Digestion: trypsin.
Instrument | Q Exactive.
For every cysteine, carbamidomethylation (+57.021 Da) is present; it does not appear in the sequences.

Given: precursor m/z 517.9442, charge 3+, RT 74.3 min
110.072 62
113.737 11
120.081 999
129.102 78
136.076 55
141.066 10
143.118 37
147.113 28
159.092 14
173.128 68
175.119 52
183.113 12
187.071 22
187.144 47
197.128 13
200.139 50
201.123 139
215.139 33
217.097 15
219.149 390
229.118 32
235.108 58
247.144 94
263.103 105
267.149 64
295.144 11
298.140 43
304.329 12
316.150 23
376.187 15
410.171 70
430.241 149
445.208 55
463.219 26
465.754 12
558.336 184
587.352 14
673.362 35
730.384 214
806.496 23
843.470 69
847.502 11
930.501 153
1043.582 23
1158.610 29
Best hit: VFFDISIGDKPTGR, secure, 99%
Formula: C71H110N18O21
Monoisotopic mass: 1550.8093 Da
Matched intensity: 84%
Bond coverage: 10 of 13
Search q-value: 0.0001
Neutral mass: 1550.811 Da
Fragment annotation: F immonium = 120.08, internal-IS-CO = 173.13, y1 = 175.12, internal-IS-H2O = 183.11, internal-IS = 201.12, a2 = 219.15, internal-DI = 229.12, internal-FD-CO = 235.11, b2 = 247.14, internal-FD = 263.10, internal-FF-CO = 267.15, internal-FF = 295.14, internal-DIS-H2O = 298.14, internal-DIS = 316.15, internal-FDI = 376.19, internal-FFD = 410.17, y4 = 430.24, internal-FDIS = 463.22, y9 2+ = 465.75, y5 = 558.34, y6 = 673.36, y7 = 730.38, y8 = 843.47, y9 = 930.50, y10 = 1043.58, y11 = 1158.61